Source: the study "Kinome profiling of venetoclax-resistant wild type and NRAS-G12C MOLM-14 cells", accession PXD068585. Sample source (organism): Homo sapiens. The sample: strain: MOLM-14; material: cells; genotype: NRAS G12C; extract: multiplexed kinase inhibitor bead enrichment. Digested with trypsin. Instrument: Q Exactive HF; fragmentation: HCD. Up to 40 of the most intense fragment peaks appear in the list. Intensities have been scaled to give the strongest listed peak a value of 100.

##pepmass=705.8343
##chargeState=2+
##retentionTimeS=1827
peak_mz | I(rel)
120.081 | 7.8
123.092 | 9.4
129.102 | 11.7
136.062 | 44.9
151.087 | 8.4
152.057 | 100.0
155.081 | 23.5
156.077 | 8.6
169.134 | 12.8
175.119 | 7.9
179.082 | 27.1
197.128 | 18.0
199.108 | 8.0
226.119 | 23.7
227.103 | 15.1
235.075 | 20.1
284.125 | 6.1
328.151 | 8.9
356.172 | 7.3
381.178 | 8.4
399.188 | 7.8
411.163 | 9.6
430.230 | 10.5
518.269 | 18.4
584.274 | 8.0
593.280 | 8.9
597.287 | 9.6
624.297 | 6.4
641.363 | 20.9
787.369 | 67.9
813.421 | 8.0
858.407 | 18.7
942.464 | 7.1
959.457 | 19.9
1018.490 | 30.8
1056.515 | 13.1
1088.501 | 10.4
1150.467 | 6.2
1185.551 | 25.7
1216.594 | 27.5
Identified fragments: 175.119 y1 +R, 518.269 y6, 787.369 y9 +PGD, 858.407 y10 +A, 959.457 y11 +T, 1088.501 y12 +E, 1185.551 y13 +P, 593.280 y13²⁺, 155.081 b2 +PG, 226.119 b3 +A, 624.297 b7, 584.274 y13-H2O²⁺, 328.151 int. PET, 399.188 int. APET
Rank 1: PGAPETAPGDGAGASR
Chance of being right: 0.99
Mods: none; Elemental formula: C57H91N19O23; Calculated mass: 1409.6535 Da; Precursor error: +0.4 ppm; Intensity explained: 36%; Bonds covered: 8 of 15; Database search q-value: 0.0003; Protein: Rho-associated protein kinase 2 (ROCK2, O75116); Position in protein: 11-26; Organism: Homo sapiens; Neutral mass: 1409.654 Da; Peptide ends: one end was not made by the enzyme; Residues the ladder does not order: P1-G2, P8-D10, G11-S15